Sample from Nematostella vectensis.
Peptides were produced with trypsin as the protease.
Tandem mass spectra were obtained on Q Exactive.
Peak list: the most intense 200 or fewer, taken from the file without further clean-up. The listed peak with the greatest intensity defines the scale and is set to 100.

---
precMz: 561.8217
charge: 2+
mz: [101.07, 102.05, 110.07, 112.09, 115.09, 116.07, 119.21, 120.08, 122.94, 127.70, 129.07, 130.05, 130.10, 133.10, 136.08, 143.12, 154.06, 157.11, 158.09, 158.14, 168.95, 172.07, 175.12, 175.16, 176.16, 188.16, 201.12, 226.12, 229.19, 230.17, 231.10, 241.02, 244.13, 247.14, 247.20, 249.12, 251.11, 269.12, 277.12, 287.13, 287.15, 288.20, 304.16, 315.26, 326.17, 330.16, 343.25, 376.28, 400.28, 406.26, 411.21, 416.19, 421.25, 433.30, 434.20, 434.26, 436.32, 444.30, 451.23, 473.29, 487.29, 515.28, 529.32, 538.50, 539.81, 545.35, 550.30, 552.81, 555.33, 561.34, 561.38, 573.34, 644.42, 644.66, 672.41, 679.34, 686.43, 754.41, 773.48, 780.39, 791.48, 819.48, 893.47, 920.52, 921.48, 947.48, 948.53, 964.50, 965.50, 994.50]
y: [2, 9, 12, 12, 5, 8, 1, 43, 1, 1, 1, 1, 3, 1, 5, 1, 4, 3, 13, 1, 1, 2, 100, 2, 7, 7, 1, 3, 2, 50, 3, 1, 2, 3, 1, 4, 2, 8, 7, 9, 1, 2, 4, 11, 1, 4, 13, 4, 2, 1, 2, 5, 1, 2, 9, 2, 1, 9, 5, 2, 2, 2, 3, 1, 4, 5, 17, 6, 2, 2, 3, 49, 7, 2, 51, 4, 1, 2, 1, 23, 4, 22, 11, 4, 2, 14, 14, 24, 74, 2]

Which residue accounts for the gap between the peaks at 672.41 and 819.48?
Subtraction gives 147.07, which matches the residue mass of phenylalanine (F) (147.07).

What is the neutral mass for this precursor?
Subtract 1.00728 from the m/z and multiply the result by 2: 1121.629 Da.

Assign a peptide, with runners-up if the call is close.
{"(tmt)-LTEVFER": 0.99}

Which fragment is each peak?
- y1, 175.12
- y2, 304.16
- y3, 451.23
- y4, 550.30
- y5, 679.34
- y6, 780.39
- b1, 343.25
- b2, 444.30
- b3, 573.34
- b4, 672.41
- b5, 819.48
- b6, 948.53
- y1-H2O, 157.11
- y1-NH3, 158.09
- y2-NH3, 287.13
- y3-NH3, 434.20
- b3-H2O, 555.33
- a1, 315.26
- a3, 545.35
- a4, 644.42
- a5, 791.48
- a6, 920.52
- precursor-H2O 2+, 552.81
- internal TE, 231.10
- internal VF, 247.14
- internal FE-CO, 249.12
- internal FE, 277.12
- internal TEV, 330.16
- E immonium, 102.05
- R-NH3 immonium, 112.09
- F immonium, 120.08
- whole tag, 230.17

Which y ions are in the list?
y1, y2, y3, y4, y5 and y6.

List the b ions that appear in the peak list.
b1, b2, b3, b4, b5 and b6.

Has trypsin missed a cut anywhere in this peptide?
No site was missed.